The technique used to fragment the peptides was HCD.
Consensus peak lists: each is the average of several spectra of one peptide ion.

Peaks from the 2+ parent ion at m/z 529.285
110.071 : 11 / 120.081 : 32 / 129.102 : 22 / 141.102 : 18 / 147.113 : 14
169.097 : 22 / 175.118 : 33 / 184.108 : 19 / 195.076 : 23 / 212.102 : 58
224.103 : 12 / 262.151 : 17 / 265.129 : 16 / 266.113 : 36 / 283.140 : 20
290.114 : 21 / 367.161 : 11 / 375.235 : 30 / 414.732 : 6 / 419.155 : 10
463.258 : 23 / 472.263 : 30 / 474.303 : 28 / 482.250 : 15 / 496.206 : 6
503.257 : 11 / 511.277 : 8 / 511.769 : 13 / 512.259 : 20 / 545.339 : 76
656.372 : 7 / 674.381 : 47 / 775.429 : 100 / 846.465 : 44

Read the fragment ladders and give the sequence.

Precursor m/z 529.285 at 2+ works out to 1056.555 Da neutral mass.

y-ion ladder, read starting at the C-terminus, from H2O plus a proton (19.018):
y1 175.118: +156.100 = R
y2 262.151: +87.033 = S
y3 375.235: +113.084 = L/I
y4 474.303: +99.068 = V
y5 545.339: +71.036 = A
y6 674.381: +129.042 = E
y7 775.429: +101.048 = T
y8 846.465: +71.036 = A
From the last y ion to the whole peptide (MH+): 211.10 = a gap, perhaps N + P

b ladder as read from the N-terminus, with a proton (1.007) as the base:
b2 212.102: +211.095 = a gap, perhaps N + P
b3 283.140: +71.038 = A

The steps fix {211.095}ATEAVLSR, where a mass stands for residues that they leave open. L is written for L/I.

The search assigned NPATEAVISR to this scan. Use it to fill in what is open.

NP accounts for the 211.095 gap (calc. 211.096).
Total: 1056.556 Da calculated, 1056.555 Da from the precursor.

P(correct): 99%
Peak annotations: y1+ (175.118), y2+ (262.151), y3+ (375.235), y4+ (474.303), y5+ (545.339), y6+ (674.381), y7+ (775.429), y8+ (846.465), y9++ (472.263), b2+ (212.102), b3+ (283.140), y6-H2O+ (656.372), y8-H2O++ (414.732), y9-H2O++ (463.258), b2-NH3+ (195.076), b3-H2O+ (265.129), b3-NH3+ (266.113), b4-NH3+ (367.161), b5-NH3+ (496.206), a2+ (184.108), int(PA-CO) (141.102), int(PA) (169.097)